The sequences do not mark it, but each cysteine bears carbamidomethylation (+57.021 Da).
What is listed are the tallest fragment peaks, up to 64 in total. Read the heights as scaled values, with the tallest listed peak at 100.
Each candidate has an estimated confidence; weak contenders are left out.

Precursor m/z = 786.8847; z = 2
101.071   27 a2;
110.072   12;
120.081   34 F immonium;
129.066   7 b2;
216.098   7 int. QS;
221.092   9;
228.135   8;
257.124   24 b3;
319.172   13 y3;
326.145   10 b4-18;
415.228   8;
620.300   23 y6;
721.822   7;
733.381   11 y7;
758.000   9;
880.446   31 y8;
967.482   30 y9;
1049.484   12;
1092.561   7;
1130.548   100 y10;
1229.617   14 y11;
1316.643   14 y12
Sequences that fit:
  AGQSVYSFLATEGSR, probability 0.99
Modified residues: none
Theoretical neutral mass: 1571.7580 Da
Mass error: -2.0 ppm
Intensity explained: 83%
Bonds covered: 9 of 14
Protein's organism: Mus musculus

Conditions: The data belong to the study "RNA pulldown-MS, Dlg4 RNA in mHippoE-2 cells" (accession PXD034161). The sample analysed here came from Mus musculus. Digestion of the proteins employed trypsin. Note that the instrument was Q Exactive HF.